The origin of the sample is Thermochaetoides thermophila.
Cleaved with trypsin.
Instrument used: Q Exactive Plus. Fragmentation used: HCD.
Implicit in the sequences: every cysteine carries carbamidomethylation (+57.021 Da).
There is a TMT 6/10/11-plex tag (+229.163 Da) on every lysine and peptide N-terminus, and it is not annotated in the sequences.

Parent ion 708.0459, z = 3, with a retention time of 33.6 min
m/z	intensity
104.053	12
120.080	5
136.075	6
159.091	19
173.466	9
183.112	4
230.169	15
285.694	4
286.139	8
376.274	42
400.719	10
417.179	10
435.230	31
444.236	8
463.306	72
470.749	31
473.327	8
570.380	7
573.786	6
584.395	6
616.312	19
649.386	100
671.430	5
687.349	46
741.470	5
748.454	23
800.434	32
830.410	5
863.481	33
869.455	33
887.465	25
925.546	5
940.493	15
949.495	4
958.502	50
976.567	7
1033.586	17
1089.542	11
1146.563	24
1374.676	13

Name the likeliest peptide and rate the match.
VDGDALSAMGLDVWSK (confidence 0.99)

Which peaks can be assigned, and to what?
| m/z | ion |
|---|---|
| 104.05 | Imm-M |
| 159.09 | Imm-W |
| 230.17 | whole tag |
| 286.14 | internal GLD |
| 376.27 | y1 |
| 417.18 | internal MGLD |
| 463.31 | y2 |
| 616.31 | b4 |
| 649.39 | y3 |
| 687.35 | b5 |
| 748.45 | y4 |
| 800.43 | b6 |
| 863.48 | y5 |
| 869.46 | b7-18 |
| 887.47 | b7 |
| 940.49 | b8-18 |
| 958.50 | b8 |
| 976.57 | y6 |
| 1033.59 | y7 |
| 1089.54 | b9 |
| 1146.56 | b10 |
| 1374.68 | b12 |